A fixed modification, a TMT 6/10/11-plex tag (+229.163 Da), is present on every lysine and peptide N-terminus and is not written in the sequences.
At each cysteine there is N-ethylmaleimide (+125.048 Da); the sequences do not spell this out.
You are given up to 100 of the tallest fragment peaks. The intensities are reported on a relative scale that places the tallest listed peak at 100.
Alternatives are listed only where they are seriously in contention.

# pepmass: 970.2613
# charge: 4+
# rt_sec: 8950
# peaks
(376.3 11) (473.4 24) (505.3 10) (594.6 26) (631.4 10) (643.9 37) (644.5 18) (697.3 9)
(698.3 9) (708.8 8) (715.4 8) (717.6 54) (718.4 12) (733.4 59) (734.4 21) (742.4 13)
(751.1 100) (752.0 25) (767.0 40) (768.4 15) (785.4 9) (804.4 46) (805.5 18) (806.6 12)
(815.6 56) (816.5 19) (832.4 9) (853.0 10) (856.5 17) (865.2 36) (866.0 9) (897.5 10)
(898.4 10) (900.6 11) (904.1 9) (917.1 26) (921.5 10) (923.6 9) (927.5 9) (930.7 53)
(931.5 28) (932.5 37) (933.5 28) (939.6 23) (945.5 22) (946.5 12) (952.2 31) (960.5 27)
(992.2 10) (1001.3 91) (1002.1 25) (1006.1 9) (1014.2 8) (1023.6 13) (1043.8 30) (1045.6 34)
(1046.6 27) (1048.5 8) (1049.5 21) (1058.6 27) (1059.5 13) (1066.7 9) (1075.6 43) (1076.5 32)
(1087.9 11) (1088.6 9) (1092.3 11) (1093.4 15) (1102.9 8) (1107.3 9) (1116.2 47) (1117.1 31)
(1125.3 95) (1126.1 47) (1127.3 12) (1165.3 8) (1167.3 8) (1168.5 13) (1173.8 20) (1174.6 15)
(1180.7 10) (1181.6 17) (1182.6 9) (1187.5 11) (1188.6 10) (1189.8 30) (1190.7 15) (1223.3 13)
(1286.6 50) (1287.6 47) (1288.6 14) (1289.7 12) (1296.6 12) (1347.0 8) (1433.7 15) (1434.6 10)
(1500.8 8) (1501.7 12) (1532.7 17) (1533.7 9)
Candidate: TGTAASNLIEVFVDGQSVMVEPGTTVLQACEK
Reliability: 99%
Modifications: only the fixed ones
Chemical formula: C163[13C]8H279N39[15N]2O56S2
Monoisotopic mass: 3876.9895 Da
Explained intensity: 55%
Bonds covered: 21 of 31
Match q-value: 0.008
Protein match: NADH-ubiquinone oxidoreductase 75 kDa subunit, mitochondrial (Ndufs1, Q91VD9)
Protein positions: 24-55
Species: Mus musculus
Order not shown by the fragments: T1-A5, S6-N7, E10-V11, P22-V26
Assigned peaks: y1 = 376.3, y2 = 505.3, b5 = 631.4, y3-H2O = 715.4, y3 = 733.4, y3 isotope = 734.4, y11^2+ = 751.1, y4 = 804.4, y4 isotope = 805.5, y12^2+ = 815.6, b7 = 832.4, y13^2+ = 865.2, b16^2+ = 917.1, y14^2+ = 930.7, y5 = 932.5, y5 isotope = 933.5, b8 = 945.5, b8 isotope = 946.5, b17^2+ = 960.5, b18-H2O^2+ = 1001.3, y16^2+ = 1023.6, y6 = 1045.6, y6 isotope = 1046.6, b9 = 1058.6, b9 isotope = 1059.5, b19-H2O^2+ = 1066.7, b19^2+ = 1075.6, y17^2+ = 1087.9, y18^2+ = 1116.2, b20^2+ = 1125.3, y19^2+ = 1173.8, b21-H2O^2+ = 1180.7, b21^2+ = 1189.8, y20^2+ = 1223.3, b11 = 1286.6, b11 isotope = 1287.6, y21^2+ = 1296.6, b12 = 1433.7, b12 isotope = 1434.6, y11 = 1500.8

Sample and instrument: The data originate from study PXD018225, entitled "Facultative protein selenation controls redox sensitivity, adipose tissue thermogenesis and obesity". Source species: Mus musculus. Proteins were cut into peptides with trypsin. The peptide ions were fragmented by CID; the mass spectrometer was LTQ Orbitrap Velos. MS2 resolution: low (0.5 m/z tolerance).